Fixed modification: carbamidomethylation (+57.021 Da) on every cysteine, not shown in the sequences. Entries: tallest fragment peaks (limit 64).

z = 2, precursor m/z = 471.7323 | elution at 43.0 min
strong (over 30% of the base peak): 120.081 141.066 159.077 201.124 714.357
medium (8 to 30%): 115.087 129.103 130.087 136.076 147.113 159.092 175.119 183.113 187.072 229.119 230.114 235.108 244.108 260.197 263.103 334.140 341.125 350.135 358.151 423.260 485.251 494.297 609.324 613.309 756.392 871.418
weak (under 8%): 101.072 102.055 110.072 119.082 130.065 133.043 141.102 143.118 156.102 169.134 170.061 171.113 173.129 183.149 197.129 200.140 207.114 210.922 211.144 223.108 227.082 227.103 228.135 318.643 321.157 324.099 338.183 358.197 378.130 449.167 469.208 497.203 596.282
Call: ADFDAYLK
Est. probability: 99%
Chemical formula: C44H63N9O14; Precursor mass error: +0.6 ppm; Explained intensity: 41%; Backbone bonds with an ion: 7 of 7; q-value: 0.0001; Protein match: Alpha-1,4 glucan phosphorylase (LOC116296092, A0A6P8HU41); Protein positions: 779-786; Observed mass: 941.450 Da; Peptide ends: one end was not made by the enzyme; Residues the ladder does not order: none
Peak annotations:
120.081  imm F
129.103  y1-H2O
130.087  y1-NH3
136.076  imm Y
147.113  y1
159.077  a2
187.072  b2
260.197  y2
334.140  b3
350.135  int(DAY)
378.130  int(DFD)
423.260  y3
449.167  b4
494.297  y4
497.203  int(FDAY)
609.324  y5
756.392  y6
871.418  y7

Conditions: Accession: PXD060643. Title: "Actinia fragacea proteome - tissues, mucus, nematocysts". The sample material stems from Actinia fragacea. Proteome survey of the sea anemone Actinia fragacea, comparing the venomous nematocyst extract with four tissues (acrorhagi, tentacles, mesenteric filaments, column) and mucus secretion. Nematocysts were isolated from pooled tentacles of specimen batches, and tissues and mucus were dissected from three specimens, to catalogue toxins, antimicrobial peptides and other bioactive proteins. The sample: extract: SDT buffer protein extract, trypsin digest. Proteolytic enzyme: trypsin. Instrument = Q Exactive HF; fragmentation = HCD.